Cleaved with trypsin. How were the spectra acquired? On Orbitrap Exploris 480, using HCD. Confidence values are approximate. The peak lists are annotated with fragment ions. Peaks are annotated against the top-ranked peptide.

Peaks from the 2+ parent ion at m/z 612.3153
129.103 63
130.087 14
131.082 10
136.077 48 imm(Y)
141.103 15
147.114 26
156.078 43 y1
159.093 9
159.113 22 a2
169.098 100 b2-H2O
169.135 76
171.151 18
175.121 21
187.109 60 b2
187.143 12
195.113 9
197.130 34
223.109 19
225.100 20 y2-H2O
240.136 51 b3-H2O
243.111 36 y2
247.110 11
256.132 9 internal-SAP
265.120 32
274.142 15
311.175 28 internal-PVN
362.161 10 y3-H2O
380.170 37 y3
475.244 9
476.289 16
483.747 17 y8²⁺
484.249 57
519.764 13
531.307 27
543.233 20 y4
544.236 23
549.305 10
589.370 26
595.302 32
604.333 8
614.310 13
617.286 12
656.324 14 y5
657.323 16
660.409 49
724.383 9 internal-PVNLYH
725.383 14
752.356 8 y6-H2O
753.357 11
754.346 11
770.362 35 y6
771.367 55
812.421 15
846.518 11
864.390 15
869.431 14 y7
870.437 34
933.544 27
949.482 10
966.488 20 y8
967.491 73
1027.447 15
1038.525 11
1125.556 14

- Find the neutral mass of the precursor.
  The expression (m/z − 1.00728) × 2 evaluates to 1222.616 Da.

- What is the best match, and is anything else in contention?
  VSAPVNLYHSH (0.99)

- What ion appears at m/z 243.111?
  m/z 243.111, ion y2, the last 2 residues (SH), charge 1+.

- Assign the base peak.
  The peak at m/z 169.098 is b2-H2O: the first 2 residues (VS), charge 1+ after loss of water.

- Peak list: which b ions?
  b2.

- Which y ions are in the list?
  y1, y2, y3, y4, y5, y6, y7 and y8.